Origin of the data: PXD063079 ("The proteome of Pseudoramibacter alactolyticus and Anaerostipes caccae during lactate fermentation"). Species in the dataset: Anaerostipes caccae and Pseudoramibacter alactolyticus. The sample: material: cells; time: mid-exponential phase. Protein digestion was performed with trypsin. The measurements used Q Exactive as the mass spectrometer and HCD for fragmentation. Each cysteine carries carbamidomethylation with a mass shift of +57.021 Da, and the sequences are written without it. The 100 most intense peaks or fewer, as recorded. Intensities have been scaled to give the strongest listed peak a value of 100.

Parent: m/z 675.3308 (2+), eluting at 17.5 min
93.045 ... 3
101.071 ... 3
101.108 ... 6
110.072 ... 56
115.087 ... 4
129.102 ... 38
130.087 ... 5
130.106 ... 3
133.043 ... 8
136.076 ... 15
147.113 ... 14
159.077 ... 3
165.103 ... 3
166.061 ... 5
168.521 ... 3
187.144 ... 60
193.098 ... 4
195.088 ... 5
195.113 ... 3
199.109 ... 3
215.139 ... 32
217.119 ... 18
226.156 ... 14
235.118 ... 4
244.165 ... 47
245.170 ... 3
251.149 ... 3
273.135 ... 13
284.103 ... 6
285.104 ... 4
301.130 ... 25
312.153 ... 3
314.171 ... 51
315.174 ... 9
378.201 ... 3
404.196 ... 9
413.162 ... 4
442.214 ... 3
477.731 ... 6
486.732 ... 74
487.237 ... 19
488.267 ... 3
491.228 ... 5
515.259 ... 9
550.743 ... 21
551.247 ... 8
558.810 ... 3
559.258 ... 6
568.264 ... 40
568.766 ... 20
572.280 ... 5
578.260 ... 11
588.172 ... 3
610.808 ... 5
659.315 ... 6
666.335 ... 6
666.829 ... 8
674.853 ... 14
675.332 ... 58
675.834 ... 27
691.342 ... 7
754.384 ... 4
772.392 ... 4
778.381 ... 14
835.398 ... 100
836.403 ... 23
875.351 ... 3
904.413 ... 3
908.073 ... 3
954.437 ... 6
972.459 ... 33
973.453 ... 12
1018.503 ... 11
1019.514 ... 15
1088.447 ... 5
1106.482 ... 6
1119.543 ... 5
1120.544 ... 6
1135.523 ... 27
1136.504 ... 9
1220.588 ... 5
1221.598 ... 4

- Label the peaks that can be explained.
  147.113: y1+, 244.165: y2+, 404.196: y3+, 491.228: y4+, 578.260: y5+, 691.342: y6+, 778.381: y7+, 835.398: y8+, 972.459: y9+, 486.732: y9++, 1135.523: y10+, 568.264: y10++, 215.139: b2+, 378.201: b3+, 515.259: b4+, 572.280: b5+, 659.315: b6+, 772.392: b7+, 1106.482: b10+, 129.102: y1-H2O+, 130.087: y1-NH3+, 226.156: y2-H2O+, 954.437: y9-H2O+, 477.731: y9-H2O++, 559.258: y10-H2O++, 754.384: b7-H2O+, 187.144: a2+, 666.335: p-H2O++, 675.332: p++, 195.088: HG internal, 273.135: YH-CO internal, 301.130: YH internal, 101.108: immonium K, 110.072: immonium H, 133.043: immonium C(cam), 136.076: immonium Y, 130.106: y1-H2O+ 13C, 245.170: y2+ 13C, 487.237: y9++ 13C, 568.766: y10++ 13C, 675.834: p++ 13C, 836.403: y8+ 13C

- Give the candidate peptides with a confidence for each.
  TIYHGSLSSCPK [almost certain]

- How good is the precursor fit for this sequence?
  Using the theoretical m/z of 675.3295, one obtains an error of +1.9 ppm.

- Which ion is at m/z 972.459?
  Peak m/z 972.459 -> y9+: the last 9 residues (HGSLSSCPK), charge 1+.

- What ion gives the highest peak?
  m/z 835.398 is assigned as y8+, that is, the last 8 residues (GSLSSCPK), charge 1+.